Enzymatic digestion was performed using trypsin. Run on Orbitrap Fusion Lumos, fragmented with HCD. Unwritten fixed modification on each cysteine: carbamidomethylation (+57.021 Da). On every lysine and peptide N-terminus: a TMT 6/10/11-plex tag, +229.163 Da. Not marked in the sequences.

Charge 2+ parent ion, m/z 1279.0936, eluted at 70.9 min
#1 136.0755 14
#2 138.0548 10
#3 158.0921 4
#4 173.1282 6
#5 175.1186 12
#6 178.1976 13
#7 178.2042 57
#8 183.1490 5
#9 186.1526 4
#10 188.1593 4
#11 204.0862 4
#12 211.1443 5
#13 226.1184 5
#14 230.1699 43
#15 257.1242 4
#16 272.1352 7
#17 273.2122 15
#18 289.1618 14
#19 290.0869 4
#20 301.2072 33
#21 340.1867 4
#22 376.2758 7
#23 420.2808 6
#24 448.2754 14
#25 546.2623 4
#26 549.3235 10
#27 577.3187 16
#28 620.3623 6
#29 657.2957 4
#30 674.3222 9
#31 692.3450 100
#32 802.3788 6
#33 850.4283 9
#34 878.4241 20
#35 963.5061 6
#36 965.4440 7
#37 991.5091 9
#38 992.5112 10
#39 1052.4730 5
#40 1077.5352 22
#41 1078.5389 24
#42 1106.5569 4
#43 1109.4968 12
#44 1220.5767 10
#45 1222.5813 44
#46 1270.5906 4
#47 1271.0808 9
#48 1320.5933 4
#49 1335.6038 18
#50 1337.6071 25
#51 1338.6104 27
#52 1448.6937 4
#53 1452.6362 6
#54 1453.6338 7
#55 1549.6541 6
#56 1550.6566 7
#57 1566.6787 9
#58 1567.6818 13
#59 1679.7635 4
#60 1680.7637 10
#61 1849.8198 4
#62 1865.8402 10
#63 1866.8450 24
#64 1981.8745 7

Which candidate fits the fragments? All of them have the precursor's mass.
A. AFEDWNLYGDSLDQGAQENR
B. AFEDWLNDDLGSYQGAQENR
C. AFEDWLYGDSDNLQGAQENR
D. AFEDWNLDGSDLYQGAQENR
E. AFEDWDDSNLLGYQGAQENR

Answer: B

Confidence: secure
Ion assignments: b(4) 692.3450 | y(11) 1222.5813 | cleaved tag 230.1699 | b(1) 301.2072 | y(12) isotope 1338.6104 | y(12) 1337.6071 | b(14)-17 1866.8450 | b(5) 878.4241 | b(9) 1335.6038 | b(3) 577.3187 | a(1) 273.2122 | imm(Y) 136.0755 | y(2) 289.1618 | b(2) 448.2754 | y(14) isotope 1567.6818 | y(1) 175.1186 | y(10) 1109.4968 | b(8) 1220.5767 | b(6) isotope 992.5112 | a(3) 549.3235 | y(16) 1865.8402 | y(6) 674.3222 | a(5) 850.4283 | y(14) 1566.6787 | b(6) 991.5091 | y(13) isotope 1453.6338 | y(2)-17 272.1352 | y(14)-17 isotope 1550.6566 | y(8) 965.4440 | a(2) 420.2808 | y(14)-17 1549.6541 | y(7) 802.3788 | y(13) 1452.6362 | y(9) 1052.4730 | prec-17^2 1270.5906 | int. QGA 257.1242 | y(6)-17 657.2957 | y(1)-17 158.0921 | y(15) 1679.7635 | b(10) 1448.6937 | y(4) 546.2623